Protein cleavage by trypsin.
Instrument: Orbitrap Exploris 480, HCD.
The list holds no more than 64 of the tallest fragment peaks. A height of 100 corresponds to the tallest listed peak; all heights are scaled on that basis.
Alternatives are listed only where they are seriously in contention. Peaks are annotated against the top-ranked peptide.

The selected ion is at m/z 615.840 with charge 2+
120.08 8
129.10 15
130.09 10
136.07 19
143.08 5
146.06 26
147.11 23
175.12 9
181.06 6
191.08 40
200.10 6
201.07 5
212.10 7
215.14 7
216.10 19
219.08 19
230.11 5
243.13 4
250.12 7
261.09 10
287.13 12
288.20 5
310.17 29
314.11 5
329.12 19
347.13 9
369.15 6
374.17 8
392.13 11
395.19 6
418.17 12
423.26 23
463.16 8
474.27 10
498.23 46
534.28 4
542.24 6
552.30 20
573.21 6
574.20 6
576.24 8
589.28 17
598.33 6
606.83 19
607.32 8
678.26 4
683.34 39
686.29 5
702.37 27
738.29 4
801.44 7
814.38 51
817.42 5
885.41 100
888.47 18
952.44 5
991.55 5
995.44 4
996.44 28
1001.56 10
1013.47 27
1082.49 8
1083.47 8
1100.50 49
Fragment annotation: {"y1": 175.12, "b2-18": 212.10, "b2": 230.11, "y2": 288.20, "y4": 474.27, "y5": 589.28, "prec-18(2+)": 606.83, "prec-17(2+)": 607.32, "y6": 702.37, "y7": 801.44, "y8": 888.47, "y9": 1001.56}
Rank 1: QTLSVLN[Deamidated]GEIR, probability 0.90
PTMs: deamidation on N7 | Formula: C52H91N15O19 | Monoisotopic mass: 1229.6616 Da | Share of listed intensity explained: 15% | Bond coverage: 8 of 10 | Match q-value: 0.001 | Precursor neutral mass: 1229.665 Da | Order not fixed by the main ion series: Q1-T2, G8-E9